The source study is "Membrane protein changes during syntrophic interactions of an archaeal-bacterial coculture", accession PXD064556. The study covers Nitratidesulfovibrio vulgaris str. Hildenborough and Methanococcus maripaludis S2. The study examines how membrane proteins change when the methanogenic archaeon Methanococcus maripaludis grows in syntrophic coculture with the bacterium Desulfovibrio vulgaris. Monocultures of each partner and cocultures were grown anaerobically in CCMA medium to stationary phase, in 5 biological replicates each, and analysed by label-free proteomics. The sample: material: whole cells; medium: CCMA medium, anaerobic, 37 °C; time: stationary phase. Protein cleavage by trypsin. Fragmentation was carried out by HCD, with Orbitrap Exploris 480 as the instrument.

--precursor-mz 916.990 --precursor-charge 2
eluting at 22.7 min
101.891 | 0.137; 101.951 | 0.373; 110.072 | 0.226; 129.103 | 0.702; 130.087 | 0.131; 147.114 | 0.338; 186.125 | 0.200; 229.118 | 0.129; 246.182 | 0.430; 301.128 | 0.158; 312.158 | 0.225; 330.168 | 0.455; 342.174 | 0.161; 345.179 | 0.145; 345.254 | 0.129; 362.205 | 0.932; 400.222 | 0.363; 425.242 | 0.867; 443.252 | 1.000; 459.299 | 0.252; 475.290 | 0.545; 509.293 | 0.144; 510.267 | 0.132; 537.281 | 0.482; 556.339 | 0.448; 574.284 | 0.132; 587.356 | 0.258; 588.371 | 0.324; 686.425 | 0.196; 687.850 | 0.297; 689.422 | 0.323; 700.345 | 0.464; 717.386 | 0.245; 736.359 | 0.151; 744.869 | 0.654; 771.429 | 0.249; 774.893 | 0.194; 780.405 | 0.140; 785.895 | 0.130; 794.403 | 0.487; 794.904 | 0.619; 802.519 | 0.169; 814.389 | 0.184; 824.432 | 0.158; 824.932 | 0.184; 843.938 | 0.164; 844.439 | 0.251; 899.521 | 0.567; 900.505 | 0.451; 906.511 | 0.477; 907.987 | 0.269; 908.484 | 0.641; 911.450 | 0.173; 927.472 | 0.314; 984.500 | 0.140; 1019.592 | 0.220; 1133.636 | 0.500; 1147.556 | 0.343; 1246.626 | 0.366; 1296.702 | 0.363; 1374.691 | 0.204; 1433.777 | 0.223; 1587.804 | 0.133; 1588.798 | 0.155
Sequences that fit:
- GKVDHYNLGYVQNVVK (99%)
Chemical formula: C83H129N23O24
Monoisotopic mass: 1831.9581 Da
Intensity explained: 60%
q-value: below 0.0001
Protein: DUF342 domain-containing protein (DVU_1448, Q72C36)
Taxon: Nitratidesulfovibrio vulgaris
Stretches of unproven order: G1-K2
Annotation: 110.072 (H immonium); 129.103 (y1-18); 130.087 (y1-17); 147.114 (y1); 186.125 (b2); 246.182 (y2); 345.254 (y3); 400.222 (b4); 459.299 (y4); 537.281 (b5); 574.284 (b10^2); 587.356 (y5); 686.425 (y6); 687.850 (b12^2); 700.345 (b6); 717.386 (y12^2); 736.359 (b13-17^2); 744.869 (b13^2); 774.893 (y13^2); 785.895 (b14-17^2); 794.403 (b14^2); 794.904 (b14^2 13C); 814.389 (b7); 824.432 (y14^2); 824.932 (y14^2 13C); 843.938 (b15^2); 844.439 (b15^2 13C); 906.511 (y8); 907.987 (parent-18^2); 908.484 (parent-17^2); 927.472 (b8); 984.500 (b9); 1019.592 (y9); 1133.636 (y10); 1147.556 (b10); 1246.626 (b11); 1296.702 (y11); 1374.691 (b12); 1433.777 (y12); 1587.804 (b14); 1588.798 (b14 13C)